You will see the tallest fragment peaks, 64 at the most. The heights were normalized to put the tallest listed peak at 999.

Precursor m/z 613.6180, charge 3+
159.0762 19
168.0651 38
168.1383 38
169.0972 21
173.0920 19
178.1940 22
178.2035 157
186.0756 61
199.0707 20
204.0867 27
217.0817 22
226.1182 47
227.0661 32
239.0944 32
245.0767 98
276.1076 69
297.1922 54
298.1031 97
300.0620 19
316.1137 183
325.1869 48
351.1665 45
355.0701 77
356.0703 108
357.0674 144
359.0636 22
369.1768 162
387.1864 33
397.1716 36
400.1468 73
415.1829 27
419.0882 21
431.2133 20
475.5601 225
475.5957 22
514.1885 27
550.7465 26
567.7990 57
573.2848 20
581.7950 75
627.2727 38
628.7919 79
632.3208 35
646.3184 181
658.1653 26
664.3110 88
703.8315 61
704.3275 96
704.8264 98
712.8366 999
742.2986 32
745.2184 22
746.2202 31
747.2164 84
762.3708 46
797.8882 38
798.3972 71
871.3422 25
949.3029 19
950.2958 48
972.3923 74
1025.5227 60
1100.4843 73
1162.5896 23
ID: EDAVPAGVKTEDINHED
Estimated confidence: confident, 99%
Alternative assignments: -
Intensity explained: 55%
Source protein: Plastocyanin, chloroplastic (PETE, Q9SXW9)
Protein positions: 114-130
Observed mass: 1837.832 Da
Fragment annotation: int(PA) = 169.0972; a2+ = 217.0817; int(PAG) = 226.1182; b2-H2O+ = 227.0661; b2+ = 245.0767; b3-H2O+ = 298.1031; b3+ = 316.1137; int(VPAG) = 325.1869; a4+ = 387.1864; b4-H2O+ = 397.1716; y3+ = 400.1468; b4+ = 415.1829; y4+ = 514.1885; y9++ = 550.7465; y5+ = 627.2727; y11++ = 628.7919; y12++ = 664.3110; y13-H2O++ = 703.8315; y13-NH3++ = 704.3275; y13-NH3++ isotope = 704.8264; y13++ = 712.8366; y6+ = 742.2986; y14++ = 762.3708; y15++ = 797.8882; y15++ isotope = 798.3972; y7+ = 871.3422; y8+ = 972.3923; y9+ = 1100.4843

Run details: Organism of origin: Physcomitrium patens. The sample: material: gametophore; extract: endogenous peptides. Enzyme field: none; sample not digested. The fragmentation method was HCD, and the measurements were made on Q Exactive HF.